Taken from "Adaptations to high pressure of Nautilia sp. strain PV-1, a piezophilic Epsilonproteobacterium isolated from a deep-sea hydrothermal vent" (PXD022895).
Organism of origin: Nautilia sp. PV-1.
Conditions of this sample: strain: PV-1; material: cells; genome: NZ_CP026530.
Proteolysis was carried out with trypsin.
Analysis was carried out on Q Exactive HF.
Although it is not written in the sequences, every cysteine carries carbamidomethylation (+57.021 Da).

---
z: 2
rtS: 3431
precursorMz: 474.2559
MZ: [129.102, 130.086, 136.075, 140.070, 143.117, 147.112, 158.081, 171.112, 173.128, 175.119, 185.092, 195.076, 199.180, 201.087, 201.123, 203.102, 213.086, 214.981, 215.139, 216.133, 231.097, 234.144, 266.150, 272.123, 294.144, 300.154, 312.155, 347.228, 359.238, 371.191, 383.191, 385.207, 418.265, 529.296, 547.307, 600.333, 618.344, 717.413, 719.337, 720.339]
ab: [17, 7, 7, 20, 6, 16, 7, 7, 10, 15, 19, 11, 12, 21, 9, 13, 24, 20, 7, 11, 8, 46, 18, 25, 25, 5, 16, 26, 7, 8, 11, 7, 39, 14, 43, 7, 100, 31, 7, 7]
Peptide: ETVAEALSK - 99%
Mods: none | Molecular formula: C40H70N10O16 | Calculated mass: 946.4971 Da | Error: +0.1 ppm | Matched intensity: 73% | Backbone bonds with an ion: 7 of 8 | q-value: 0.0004 | Protein: Elongation factor Ts (tsf, B9L8B2)
Peak assignments: 147.11 y1 | 234.14 y2 | 347.23 y3 | 418.27 y4 | 547.31 y5 | 618.34 y6 | 717.41 y7 | 231.10 b2 | 129.10 y1-18 | 130.09 y1-17 | 216.13 y2-18 | 201.12 y4-17^2 | 529.30 y5-18 | 600.33 y6-18 | 213.09 b2-18 | 312.16 b3-18 | 383.19 b4-18 | 203.10 a2 | 143.12 int(VA-28) | 171.11 int(VA) | 201.09 int(AE) | 272.12 int(AEA) | 300.15 int(VAE) | 371.19 int(VAEA) | 385.21 int(AEAL)